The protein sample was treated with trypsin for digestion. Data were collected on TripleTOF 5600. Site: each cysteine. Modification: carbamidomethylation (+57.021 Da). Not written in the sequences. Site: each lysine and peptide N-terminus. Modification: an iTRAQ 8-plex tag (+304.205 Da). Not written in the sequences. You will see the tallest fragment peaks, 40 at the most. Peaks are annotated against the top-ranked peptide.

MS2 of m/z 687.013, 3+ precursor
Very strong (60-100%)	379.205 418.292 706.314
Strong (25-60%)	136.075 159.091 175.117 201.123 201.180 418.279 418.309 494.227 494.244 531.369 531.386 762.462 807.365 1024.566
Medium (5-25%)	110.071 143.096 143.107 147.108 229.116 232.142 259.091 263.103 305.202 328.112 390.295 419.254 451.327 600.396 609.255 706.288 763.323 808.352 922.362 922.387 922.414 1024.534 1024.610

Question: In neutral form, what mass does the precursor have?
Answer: 2058.017 Da, found by subtracting 1.00728 from the m/z and multiplying the difference by 3.

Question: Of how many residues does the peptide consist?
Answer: Residues: 16.

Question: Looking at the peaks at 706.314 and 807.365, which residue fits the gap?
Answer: Subtraction gives 101.051, which matches the residue mass of threonine (T) (101.048).

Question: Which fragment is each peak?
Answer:
175.12 → y(1)
232.14 → y(2)
379.21 → y(3)
494.24 → y(4)
609.26 → y(5)
706.31 → y(6)
807.37 → y(7)
922.39 → y(8)
418.29 → b(1)
531.39 → b(2)
762.46 → b(5)
1024.57 → b(7)
600.40 → b(3)-H2O
390.30 → a(1)
201.12 → internal-LS
229.12 → internal-DI
263.10 → internal-FD
328.11 → internal-PDD

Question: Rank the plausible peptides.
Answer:
  LLSSGFDIDTPDDFGR 99%

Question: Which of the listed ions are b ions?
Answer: b1, b2, b5 and b7.